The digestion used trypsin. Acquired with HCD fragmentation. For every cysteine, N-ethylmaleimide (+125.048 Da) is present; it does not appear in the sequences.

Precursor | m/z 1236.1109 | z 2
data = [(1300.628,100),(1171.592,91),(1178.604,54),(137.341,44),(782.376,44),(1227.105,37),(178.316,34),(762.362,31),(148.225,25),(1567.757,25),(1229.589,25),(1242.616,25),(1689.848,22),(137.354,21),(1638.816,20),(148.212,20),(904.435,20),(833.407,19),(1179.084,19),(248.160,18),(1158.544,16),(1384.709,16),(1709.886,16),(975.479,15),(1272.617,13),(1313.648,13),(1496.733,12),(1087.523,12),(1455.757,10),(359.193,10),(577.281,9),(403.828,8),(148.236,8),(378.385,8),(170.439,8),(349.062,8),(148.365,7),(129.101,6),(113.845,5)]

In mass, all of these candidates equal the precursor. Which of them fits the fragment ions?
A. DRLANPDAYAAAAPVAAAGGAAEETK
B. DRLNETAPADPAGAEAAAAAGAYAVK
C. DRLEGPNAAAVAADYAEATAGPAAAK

Best fit: A

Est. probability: 99%
Peak identities:
y1-H2O 129.10
y2 248.16
y3-H2O 359.19
y5 577.28
y8 762.36
b7 782.38
y9 833.41
y10 904.44
y11 975.48
b10 1087.52
b11 1158.54
y13 1171.59
y25++ 1178.60
prec-H2O++ 1227.11
b12 1229.59
y14 1242.62
b13 1300.63
y15 1313.65
y16 1384.71
y17 1455.76
b15 1496.73
b16 1567.76
b17 1638.82
y19 1689.85
b18 1709.89